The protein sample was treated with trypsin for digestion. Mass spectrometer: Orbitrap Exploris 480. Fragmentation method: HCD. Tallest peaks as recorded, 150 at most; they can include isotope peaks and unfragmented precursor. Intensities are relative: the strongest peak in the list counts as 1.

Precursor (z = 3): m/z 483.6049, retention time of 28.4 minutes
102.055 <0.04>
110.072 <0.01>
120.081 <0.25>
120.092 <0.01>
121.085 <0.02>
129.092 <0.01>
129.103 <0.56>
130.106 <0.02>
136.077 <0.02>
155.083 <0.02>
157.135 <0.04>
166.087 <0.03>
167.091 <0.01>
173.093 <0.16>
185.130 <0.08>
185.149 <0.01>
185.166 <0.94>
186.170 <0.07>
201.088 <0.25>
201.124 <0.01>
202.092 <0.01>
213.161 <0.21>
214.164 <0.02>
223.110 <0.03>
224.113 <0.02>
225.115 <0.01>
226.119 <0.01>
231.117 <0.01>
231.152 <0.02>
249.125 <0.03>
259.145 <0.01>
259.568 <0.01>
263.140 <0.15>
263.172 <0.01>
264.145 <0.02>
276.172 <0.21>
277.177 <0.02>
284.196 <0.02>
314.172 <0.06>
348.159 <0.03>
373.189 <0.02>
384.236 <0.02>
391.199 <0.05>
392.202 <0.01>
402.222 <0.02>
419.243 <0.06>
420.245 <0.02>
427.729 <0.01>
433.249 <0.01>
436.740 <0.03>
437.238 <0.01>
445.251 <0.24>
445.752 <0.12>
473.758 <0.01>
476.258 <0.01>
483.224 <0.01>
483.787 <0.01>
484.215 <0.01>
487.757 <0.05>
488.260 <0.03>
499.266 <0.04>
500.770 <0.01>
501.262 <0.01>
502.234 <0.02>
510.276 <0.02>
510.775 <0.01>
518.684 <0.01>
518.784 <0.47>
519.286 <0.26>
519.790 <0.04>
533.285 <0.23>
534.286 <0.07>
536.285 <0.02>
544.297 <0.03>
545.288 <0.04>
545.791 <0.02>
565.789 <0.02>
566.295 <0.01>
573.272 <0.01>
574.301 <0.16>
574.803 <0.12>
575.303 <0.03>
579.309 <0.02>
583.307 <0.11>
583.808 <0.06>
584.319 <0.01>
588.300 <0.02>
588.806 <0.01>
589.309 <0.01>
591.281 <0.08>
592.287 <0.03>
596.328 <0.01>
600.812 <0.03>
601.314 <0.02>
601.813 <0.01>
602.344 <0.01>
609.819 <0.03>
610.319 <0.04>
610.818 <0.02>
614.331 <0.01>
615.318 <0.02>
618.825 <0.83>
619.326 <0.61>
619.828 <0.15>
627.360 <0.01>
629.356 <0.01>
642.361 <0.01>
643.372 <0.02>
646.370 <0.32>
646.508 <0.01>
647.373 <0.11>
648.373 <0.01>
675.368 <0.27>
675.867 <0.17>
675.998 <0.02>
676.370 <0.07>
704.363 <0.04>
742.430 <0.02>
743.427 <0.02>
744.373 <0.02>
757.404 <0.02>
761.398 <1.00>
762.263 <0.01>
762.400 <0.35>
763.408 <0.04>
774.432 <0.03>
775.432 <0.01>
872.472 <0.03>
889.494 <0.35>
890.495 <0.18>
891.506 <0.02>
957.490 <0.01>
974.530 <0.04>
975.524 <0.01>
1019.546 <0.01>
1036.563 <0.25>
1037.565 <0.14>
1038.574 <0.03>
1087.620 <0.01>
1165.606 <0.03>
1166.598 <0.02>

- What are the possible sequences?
  VIAEFKDINRPF
Certainty: 0.99

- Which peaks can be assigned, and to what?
  166.09 y1+ +F, 263.14 y2+ +P, 419.24 y3+ +R, 533.29 y4+ +N, 646.37 y5+ +I, 761.40 y6+ +D, 889.49 y7+ +K, 445.25 y7++, 1036.56 y8+ +F, 518.78 y8++, 1165.61 y9+ +E, 583.31 y9++, 618.83 y10++ +A, 675.37 y11++ +I, 213.16 b2+ +VI, 284.20 b3+ +A, 402.22 b7++, 642.36 b11++, 744.37 y6-NH3+, 872.47 y7-NH3+, 436.74 y7-NH3++, 510.28 y8-NH3++, 574.30 y9-H2O++, 609.82 y10-H2O++, 185.17 a2+, 157.14 internal IA-CO, 173.09 internal AE-CO, 185.13 internal IA, 201.09 internal AE, 276.17 internal FK, 314.17 internal IAE, 348.16 internal AEF, 384.24 internal INR, 391.20 internal FKD, 499.27 internal DINR, 102.06 Imm-E, 120.08 Imm-F, 121.09 Imm-F iso1, 186.17 a2+ iso1, 202.09 internal AE iso1, 214.16 b2+ iso1, 264.15 y2+ iso1, 277.18 internal FK iso1, 392.20 internal FKD iso1, 420.25 y3+ iso1, 437.24 y7-NH3++ iso1, 445.75 y7++ iso1, 510.78 y8-NH3++ iso1, 519.29 y8++ iso1, 519.79 y8++ iso2, 534.29 y4+ iso1, 574.80 y9-H2O++ iso1, 575.30 y9-H2O++ iso2, 583.81 y9++ iso1, 610.32 y10-H2O++ iso1, 610.82 y10-H2O++ iso2, 619.33 y10++ iso1, 619.83 y10++ iso2, 647.37 y5+ iso1, 648.37 y5+ iso2, 675.87 y11++ iso1, 676.37 y11++ iso2, 762.40 y6+ iso1, 763.41 y6+ iso2, 890.50 y7+ iso1, 891.51 y7+ iso2, 1037.57 y8+ iso1, 1038.57 y8+ iso2

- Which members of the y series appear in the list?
  y1, y2, y3, y4, y5, y6, y7, y8, y9, y10 and y11.